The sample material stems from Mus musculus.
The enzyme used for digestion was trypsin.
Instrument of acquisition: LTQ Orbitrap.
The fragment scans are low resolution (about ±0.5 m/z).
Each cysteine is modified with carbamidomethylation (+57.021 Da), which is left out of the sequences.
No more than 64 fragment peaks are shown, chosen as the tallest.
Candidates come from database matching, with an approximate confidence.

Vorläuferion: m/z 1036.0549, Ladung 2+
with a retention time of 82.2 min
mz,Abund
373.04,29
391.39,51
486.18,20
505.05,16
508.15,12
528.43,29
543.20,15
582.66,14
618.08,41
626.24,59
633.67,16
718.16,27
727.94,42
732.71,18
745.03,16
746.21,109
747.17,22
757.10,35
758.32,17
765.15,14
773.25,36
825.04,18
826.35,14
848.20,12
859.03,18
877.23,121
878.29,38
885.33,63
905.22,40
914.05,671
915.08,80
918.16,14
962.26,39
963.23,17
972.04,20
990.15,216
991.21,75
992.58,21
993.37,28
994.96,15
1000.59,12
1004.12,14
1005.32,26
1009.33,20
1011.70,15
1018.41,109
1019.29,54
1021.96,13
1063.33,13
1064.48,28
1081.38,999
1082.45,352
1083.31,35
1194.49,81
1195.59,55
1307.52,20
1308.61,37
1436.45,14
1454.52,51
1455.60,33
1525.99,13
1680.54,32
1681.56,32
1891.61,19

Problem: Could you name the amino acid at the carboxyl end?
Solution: Residue: arginine (R).

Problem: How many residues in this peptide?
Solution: 17 amino acid residues.

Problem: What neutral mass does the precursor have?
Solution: 2070.095 Da, from (m/z − 1.00728) × 2.

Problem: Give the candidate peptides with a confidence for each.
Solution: MIPCDFLIPVQTQHPIR(+6.02) - 0.99

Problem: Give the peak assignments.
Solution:
- 757.10: y(6)
- 885.33: y(7)
- 1081.38: y(9)
- 1194.49: y(10)
- 1454.52: y(12)
- 727.94: y(12)²⁺
- 914.05: y(15)²⁺
- 877.23: b(7)
- 990.15: b(8)
- 1680.54: b(14)
- 373.04: y(3)-H2O
- 1064.48: y(9)-NH3
- 746.21: b(6)-H2O
- 962.26: a(8)
- 747.17: b(6)-H2O 13C
- 878.29: b(7) 13C
- 991.21: b(8) 13C
- 1082.45: y(9) 13C
- 1195.59: y(10) 13C
- 1455.60: y(12) 13C
- 1681.56: b(14) 13C

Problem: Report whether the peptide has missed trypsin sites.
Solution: Missed sites: 0.

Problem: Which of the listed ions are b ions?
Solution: b7, b8 and b14.

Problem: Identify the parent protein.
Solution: Glucose-6-phosphate isomerase (Gpi, P06745), residues 401 to 417 (not unique: other genes encoding it, 1).

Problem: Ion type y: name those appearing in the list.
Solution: y6, y7, y9, y10, y12 and y15.